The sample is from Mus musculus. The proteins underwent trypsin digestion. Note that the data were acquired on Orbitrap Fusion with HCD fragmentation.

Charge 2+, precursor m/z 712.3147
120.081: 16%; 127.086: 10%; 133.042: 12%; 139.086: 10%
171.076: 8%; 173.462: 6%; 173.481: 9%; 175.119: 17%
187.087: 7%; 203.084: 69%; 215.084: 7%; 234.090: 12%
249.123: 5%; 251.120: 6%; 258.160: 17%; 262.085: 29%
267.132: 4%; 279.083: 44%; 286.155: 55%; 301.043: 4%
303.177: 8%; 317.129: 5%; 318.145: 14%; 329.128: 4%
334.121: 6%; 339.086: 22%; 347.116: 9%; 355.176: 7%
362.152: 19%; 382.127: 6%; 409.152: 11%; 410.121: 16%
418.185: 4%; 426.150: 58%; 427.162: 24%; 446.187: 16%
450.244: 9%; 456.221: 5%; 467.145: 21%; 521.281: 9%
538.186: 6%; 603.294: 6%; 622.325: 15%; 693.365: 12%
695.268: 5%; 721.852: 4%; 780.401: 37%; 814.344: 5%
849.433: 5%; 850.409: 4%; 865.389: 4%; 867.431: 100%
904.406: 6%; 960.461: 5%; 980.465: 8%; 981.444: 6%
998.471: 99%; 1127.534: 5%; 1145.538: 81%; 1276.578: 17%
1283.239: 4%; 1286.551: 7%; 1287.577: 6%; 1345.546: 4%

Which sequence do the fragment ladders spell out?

At charge 2+, a precursor m/z of 712.3147 gives a neutral mass of 1422.615 Da.

Take water plus a proton (19.018) as the start and read the y series from the C-terminus:
y1 175.119: +156.101 = R
y2 303.177: +128.058 = Q
y3 450.244: +147.067 = F
y4 521.281: +71.037 = A
y5 622.325: +101.044 = T
y6 693.365: +71.040 = A
y7 780.401: +87.036 = S
y8 867.431: +87.030 = S
y9 998.471: +131.040 = M
y10 1145.538: +147.067 = F
y11 1276.578: +131.040 = M
Delta (MH+ - last y): 147.04 = M(+15.99)

Reading the b ions from the N-terminus, with a proton (1.007) as the start:
b2 279.083: +278.076 = maybe D + Y, or M + M(+15.99); order not shown
b3 426.150: +147.067 = F

The peptide M(+15.99)MFMSSATAFQR is the match, with a theoretical mass of 1422.609 Da.

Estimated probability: 90%
Lower-ranked matches: MM(+15.99)FMSSATAFQR, probability 5%
Explained peaks, taking the likeliest candidate: 867.431 y8; 998.471 y9; 1145.538 y10; 426.150 b3; 279.083 b2; 780.401 y7; 362.152 b3-CH4SO; 175.119 y1; 1276.578 y11; 120.081 imm(F); 622.325 y5; 693.365 y6; 521.281 y4; 450.244 y3; 303.177 y2; 980.465 y9-H2O; 215.084 b2-CH4SO; 981.444 y9-NH3; 1127.534 y10-H2O; 850.409 y8-NH3